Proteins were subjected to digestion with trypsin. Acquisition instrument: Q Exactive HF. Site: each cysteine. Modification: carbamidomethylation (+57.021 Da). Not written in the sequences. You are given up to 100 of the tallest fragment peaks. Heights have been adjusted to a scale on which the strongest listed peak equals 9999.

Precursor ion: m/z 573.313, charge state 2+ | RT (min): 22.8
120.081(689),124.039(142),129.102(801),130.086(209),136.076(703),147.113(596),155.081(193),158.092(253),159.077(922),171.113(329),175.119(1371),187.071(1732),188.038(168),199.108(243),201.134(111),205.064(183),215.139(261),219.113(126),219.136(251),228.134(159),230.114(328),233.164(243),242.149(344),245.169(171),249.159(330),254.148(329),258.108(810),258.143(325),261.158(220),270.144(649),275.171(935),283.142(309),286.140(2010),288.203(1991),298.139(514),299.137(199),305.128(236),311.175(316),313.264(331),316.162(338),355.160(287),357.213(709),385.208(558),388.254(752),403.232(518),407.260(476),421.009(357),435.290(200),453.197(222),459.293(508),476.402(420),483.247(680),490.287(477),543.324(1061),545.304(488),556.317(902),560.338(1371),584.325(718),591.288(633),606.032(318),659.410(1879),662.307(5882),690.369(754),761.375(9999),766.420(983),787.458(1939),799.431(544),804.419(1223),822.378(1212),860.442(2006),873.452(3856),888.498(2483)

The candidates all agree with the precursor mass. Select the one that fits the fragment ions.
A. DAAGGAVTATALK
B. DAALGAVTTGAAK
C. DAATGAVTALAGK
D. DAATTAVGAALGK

Candidate C. Looking at matched b and y ions, we get 4 for A, 4 for B, 9 for C and 7 for D.

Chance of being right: 99%
Matched peaks: y(1) at 147.113, y(3) at 275.171, y(4) at 388.254, y(5) at 459.293, y(6) at 560.338, y(7) at 659.410, y(9) at 787.458, b(2) at 187.071, b(3) at 258.108, y(1)-H2O at 129.102, y(1)-NH3 at 130.086, y(3)-NH3 at 258.143, y(8)-NH3++ at 357.213, a(2) at 159.077, a(3) at 230.114, int GAV at 228.134, int LAG at 242.149